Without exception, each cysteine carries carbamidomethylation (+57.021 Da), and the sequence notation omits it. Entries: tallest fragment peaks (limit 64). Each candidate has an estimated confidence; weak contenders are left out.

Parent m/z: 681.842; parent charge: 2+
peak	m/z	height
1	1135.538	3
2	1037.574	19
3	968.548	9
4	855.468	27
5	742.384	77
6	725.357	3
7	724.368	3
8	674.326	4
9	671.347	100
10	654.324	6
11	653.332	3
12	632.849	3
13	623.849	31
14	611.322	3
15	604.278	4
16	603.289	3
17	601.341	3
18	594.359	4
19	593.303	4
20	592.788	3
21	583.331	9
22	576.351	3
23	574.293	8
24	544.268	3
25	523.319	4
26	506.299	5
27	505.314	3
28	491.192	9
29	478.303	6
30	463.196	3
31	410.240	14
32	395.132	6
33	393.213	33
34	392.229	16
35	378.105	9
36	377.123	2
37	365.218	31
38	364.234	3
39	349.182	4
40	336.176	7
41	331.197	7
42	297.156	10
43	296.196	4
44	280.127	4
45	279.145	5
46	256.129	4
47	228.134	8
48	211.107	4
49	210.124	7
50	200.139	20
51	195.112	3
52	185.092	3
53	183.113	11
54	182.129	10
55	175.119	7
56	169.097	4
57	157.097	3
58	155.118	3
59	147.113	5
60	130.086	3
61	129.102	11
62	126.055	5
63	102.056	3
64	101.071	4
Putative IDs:
#1 QVS(+79.97)LIAPPQSSR	near certain
PTMs: phosphorylation on S3
Elemental formula: C55H96N17O21P
Calculated mass: 1361.6704 Da
Explained intensity: 63%
Residues the ladder does not order: Q1-V2, P8-Q9
What each peak is: 671.347: y6, 742.384: y7, 855.468: y8, 200.139: a2, 1037.574: y10-H3PO4, 410.240: b4-H3PO4, 297.156: b3-H3PO4, 491.192: b4-NH3, 378.105: b3-NH3, 968.548: y9, 574.293: y5, 228.134: b2, 175.119: y1, 336.176: y6(2+), 210.124: b2-H2O, 654.324: y6-NH3, 395.132: b3, 523.319: b5-H3PO4, 604.278: b5-NH3, 211.107: b2-NH3, 101.071: a1, 169.097: int. AP, 674.326: b6-H2O, 594.359: b6-H3PO4, 349.182: y3, 603.289: b5-H2O, 653.332: y6-H2O, 725.357: y7-NH3, 1135.538: y10, 632.849: precursor-H3PO4(2+), 195.112: int. PP, 724.368: y7-H2O, 377.123: b3-H2O

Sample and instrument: Sample: Homo sapiens. Sample details: health: multiple myeloma; strain: MM.1S; extract: phosphopeptide enrichment (Fe3+-IMAC). The peptides result from digestion with trypsin. Instrument used: Q Exactive Plus. Fragmentation used: HCD.